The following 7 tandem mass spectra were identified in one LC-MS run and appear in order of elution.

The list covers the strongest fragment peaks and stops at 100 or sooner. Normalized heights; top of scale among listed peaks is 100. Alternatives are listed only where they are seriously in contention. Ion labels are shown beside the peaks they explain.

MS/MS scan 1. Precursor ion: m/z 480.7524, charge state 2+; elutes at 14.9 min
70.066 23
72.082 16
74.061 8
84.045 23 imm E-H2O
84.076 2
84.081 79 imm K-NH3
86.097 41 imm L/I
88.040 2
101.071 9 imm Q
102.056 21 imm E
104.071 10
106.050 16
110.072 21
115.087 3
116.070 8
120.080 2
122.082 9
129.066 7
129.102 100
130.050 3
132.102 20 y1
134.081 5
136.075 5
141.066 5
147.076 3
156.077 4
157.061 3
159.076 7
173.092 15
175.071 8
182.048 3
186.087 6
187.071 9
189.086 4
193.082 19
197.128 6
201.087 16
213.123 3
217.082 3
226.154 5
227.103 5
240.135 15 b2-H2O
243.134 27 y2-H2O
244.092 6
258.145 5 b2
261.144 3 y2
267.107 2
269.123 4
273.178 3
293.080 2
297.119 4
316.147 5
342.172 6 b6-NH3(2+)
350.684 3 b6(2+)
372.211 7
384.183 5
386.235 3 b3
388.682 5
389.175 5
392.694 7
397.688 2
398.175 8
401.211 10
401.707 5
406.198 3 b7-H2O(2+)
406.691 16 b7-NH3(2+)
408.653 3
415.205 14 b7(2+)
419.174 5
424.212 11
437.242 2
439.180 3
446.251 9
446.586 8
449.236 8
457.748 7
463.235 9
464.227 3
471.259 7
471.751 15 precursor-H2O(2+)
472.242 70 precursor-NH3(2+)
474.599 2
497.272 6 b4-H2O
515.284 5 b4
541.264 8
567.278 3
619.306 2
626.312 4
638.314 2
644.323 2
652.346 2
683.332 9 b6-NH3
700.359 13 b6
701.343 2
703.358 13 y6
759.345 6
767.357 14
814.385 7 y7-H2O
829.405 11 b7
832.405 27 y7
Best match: KEKEGQEL
Confidence: 0.99

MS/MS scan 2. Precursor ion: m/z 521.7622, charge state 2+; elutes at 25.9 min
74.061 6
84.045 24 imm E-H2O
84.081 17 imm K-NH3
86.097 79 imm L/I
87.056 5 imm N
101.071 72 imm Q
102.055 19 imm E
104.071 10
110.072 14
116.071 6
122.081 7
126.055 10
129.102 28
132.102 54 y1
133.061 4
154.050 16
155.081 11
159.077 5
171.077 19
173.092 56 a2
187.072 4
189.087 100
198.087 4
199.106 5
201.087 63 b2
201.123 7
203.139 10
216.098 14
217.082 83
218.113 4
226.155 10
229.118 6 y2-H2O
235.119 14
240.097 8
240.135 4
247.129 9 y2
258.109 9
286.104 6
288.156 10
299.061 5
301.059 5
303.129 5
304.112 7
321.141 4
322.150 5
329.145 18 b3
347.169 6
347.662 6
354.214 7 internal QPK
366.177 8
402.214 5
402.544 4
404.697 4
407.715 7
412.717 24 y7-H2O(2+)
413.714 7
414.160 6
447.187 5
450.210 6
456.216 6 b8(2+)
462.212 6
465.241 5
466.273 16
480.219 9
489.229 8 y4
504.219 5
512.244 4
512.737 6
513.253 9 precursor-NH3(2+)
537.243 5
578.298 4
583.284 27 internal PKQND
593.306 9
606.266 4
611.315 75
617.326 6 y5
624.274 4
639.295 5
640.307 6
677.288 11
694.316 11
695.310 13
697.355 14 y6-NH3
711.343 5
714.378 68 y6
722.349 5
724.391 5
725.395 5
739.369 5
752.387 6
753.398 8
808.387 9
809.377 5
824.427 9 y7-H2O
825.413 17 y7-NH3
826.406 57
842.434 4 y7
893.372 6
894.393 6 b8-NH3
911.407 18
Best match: AEQPKQNDL
Confidence: 0.99

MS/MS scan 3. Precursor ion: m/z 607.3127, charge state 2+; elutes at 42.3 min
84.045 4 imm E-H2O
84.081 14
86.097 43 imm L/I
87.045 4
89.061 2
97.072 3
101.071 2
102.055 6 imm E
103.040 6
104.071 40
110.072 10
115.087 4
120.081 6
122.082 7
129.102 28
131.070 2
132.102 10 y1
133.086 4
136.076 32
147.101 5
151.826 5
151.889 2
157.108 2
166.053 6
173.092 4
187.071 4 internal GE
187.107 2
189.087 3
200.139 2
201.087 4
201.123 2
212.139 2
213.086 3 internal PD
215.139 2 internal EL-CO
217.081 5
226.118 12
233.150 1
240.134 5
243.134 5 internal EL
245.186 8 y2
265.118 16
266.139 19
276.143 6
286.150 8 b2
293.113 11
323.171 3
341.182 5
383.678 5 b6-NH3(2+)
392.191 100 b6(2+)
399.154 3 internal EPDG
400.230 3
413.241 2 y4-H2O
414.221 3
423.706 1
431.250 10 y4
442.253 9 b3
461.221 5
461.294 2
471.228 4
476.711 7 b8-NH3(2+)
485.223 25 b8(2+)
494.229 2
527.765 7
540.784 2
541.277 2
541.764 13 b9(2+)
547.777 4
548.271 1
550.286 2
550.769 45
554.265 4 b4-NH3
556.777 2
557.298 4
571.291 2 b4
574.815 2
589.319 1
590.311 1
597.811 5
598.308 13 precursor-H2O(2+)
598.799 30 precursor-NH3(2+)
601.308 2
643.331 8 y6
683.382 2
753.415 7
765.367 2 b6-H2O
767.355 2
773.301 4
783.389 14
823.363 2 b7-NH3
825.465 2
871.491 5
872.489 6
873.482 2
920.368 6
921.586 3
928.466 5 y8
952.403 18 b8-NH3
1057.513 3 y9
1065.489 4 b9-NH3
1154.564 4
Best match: REREPDGELL
Confidence: 0.99

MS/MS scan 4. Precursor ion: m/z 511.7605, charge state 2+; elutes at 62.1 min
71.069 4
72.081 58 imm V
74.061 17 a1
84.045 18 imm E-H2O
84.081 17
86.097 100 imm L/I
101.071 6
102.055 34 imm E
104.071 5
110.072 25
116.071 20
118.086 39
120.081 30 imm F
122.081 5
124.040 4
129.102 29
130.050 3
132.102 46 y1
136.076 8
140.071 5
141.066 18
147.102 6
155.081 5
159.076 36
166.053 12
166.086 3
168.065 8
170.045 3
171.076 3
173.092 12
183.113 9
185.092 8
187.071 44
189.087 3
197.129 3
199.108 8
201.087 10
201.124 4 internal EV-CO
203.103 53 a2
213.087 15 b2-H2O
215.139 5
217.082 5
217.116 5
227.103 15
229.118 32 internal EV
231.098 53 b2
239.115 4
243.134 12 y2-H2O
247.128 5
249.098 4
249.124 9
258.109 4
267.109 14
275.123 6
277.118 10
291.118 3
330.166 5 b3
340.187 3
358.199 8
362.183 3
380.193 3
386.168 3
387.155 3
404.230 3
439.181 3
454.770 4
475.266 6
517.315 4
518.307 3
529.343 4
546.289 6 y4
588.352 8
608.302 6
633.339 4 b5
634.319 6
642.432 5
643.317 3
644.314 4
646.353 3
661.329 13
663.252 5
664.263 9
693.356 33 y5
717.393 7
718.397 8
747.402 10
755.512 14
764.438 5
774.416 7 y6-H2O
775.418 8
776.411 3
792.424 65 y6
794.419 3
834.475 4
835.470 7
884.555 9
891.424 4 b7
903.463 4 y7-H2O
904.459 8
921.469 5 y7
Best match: TEVFREEL
Confidence: 0.99

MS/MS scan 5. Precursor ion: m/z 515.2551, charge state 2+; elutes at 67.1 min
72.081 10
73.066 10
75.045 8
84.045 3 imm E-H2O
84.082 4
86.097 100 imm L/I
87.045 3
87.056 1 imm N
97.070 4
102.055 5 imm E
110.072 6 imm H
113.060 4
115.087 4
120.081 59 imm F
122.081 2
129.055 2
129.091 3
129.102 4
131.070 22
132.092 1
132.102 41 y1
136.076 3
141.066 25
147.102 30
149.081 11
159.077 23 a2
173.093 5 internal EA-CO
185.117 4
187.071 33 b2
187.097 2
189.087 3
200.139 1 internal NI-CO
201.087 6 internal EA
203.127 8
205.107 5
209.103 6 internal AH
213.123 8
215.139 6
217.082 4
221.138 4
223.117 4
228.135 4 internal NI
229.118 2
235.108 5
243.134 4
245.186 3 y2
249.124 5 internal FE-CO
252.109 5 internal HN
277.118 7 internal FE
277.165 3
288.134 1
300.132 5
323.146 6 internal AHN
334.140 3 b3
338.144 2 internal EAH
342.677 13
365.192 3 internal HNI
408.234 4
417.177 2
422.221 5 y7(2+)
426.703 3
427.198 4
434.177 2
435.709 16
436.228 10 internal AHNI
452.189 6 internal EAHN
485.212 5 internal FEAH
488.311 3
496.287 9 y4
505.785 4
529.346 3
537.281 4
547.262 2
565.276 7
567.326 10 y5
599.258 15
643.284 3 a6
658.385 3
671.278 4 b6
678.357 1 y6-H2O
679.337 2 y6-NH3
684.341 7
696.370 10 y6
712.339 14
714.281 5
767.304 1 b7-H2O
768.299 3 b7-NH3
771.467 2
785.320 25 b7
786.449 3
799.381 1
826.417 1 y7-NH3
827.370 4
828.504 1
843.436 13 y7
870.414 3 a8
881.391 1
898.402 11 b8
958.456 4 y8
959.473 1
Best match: ADFEAHNIL
Confidence: 0.99

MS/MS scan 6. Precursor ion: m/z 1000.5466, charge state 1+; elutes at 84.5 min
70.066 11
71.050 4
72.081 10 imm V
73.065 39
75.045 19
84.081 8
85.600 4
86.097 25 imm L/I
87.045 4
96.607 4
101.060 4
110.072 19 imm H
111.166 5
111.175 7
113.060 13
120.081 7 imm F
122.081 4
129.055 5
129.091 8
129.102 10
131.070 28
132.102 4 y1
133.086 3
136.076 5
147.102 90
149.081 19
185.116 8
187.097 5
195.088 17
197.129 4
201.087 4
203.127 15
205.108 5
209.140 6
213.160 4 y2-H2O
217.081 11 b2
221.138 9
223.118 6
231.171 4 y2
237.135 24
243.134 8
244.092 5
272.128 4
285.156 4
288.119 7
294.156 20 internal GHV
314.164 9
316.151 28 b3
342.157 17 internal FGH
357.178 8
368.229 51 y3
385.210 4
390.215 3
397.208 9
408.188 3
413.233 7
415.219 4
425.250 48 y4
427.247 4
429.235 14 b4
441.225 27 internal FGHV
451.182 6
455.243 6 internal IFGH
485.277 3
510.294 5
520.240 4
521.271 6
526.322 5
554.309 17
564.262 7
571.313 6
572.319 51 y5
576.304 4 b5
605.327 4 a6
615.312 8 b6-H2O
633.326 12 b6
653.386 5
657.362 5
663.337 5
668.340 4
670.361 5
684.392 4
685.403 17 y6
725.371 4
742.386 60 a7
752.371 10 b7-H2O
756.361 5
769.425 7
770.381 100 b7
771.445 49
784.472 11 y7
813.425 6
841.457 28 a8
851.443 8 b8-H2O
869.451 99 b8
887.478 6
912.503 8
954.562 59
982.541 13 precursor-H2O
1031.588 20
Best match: SEVIFGHVL
Confidence: 0.99

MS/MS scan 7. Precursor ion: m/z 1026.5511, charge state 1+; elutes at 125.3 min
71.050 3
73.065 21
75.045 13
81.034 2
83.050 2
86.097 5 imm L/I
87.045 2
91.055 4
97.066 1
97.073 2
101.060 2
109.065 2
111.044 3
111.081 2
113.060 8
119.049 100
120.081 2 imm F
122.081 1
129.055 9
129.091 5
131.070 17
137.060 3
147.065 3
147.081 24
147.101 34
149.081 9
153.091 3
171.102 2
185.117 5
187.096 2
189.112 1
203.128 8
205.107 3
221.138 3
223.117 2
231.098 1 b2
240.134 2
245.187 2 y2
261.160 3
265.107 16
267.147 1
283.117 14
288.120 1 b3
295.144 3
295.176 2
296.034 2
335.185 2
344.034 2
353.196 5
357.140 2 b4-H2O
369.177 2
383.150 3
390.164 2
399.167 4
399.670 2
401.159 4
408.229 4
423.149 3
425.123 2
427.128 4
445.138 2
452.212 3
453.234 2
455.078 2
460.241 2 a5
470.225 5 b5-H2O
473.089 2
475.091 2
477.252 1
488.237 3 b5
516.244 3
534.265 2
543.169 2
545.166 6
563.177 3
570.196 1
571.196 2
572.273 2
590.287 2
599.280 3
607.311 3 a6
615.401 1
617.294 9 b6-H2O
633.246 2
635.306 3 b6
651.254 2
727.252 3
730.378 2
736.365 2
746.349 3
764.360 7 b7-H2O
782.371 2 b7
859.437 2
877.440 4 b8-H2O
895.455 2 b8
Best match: TEGSLFFLL
Confidence: 0.90

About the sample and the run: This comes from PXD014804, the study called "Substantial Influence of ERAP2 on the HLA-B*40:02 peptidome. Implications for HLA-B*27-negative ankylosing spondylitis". The sample was prepared from Homo sapiens. Sample conditions: strain: HMy2.C1R transfected with HLA-B*40:02; material: B lymphoblastoid cells; extract: HLA class I-bound peptides (W6/32 immunoaffinity, acid elution). Enzyme field: none; sample not digested. The instrument in this experiment was Q Exactive; ions were fragmented by HCD.